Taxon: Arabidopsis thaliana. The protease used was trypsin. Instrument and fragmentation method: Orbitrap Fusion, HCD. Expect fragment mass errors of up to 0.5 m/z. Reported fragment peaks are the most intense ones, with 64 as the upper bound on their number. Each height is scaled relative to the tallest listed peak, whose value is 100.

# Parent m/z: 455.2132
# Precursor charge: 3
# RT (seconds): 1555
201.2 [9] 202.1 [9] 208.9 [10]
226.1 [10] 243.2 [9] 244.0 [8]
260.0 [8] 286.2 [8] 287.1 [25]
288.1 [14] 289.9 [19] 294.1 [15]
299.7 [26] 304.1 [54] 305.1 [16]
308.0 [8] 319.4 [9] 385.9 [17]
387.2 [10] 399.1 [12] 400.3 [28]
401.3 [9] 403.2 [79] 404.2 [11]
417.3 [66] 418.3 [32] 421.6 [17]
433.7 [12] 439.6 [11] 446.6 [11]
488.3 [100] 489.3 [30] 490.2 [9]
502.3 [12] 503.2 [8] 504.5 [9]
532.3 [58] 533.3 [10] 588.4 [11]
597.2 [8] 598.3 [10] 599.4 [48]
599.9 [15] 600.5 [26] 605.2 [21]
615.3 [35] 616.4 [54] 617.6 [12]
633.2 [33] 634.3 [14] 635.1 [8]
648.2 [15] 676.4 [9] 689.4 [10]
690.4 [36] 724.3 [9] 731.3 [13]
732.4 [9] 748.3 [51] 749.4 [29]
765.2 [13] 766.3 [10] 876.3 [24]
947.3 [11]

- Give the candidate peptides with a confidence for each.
  RMDETDQAIER, probability 0.99

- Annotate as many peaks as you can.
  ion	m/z
y2-NH3	287.1
y2	304.1
y3-NH3	400.3
y3-NH3 13C	401.3
b3	403.2
b3 13C	404.2
y3	417.3
y4	488.3
y4 13C	489.3
b4	532.3
b4 13C	533.3
b5-H2O	615.3
y5	616.4
y5 13C	617.6
b5	633.2
b5 13C	634.3
b6	748.3
b6 13C	749.4
b7	876.3
b8	947.3

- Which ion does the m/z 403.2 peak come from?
  The peak at m/z 403.2 is the ion b3, which here means the first 3 residues (RMD), charge 1+.